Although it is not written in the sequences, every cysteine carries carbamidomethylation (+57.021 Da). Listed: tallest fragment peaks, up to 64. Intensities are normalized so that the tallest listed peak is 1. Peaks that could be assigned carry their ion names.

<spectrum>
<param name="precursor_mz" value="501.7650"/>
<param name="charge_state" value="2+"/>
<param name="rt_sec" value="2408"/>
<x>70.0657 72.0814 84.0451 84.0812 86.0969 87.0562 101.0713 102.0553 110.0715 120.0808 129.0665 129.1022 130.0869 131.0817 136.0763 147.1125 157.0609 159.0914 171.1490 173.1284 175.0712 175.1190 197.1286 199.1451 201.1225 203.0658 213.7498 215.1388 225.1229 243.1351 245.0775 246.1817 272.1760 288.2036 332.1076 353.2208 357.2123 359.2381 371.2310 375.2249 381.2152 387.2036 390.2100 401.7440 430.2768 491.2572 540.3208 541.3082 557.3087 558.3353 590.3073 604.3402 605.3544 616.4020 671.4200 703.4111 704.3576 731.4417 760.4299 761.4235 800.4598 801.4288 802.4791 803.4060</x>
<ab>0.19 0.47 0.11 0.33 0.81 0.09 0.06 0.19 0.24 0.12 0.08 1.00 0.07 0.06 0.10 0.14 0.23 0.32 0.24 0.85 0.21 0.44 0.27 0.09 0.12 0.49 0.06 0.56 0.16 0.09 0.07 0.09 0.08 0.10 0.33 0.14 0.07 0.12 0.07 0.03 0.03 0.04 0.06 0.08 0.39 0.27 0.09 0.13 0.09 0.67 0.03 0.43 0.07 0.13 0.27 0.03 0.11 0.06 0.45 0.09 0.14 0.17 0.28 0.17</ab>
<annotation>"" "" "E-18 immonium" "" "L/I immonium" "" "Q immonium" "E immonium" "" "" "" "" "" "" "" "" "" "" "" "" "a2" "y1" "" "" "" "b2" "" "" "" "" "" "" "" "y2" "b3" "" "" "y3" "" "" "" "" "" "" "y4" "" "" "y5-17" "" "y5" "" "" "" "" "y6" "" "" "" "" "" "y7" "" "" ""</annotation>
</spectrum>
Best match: SDEIQAALR
Estimated probability: 99%
Other possibilities: none in contention
Mods: none; Molecular formula: C41H71N13O16; Calculated mass: 1001.5142 Da; Error: +1.3 ppm; Explained intensity: 33%; Bond coverage: 7 of 8; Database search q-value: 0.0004; Source protein: Large ribosomal subunit protein uL4 C-terminal domain-containing protein (DPMN_106586, A0A9D4QJX5); Residues: 293-301; Taxon: Dreissena polymorpha; Neutral mass: 1001.515 Da; Order not shown by the fragments: S1-D2

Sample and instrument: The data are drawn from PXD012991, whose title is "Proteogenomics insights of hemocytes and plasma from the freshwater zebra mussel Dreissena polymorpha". Sampled organism(s): Dreissena polymorpha. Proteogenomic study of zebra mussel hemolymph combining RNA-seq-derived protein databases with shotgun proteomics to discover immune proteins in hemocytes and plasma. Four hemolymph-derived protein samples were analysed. The enzyme used for digestion was trypsin. The instrument used was Q Exactive.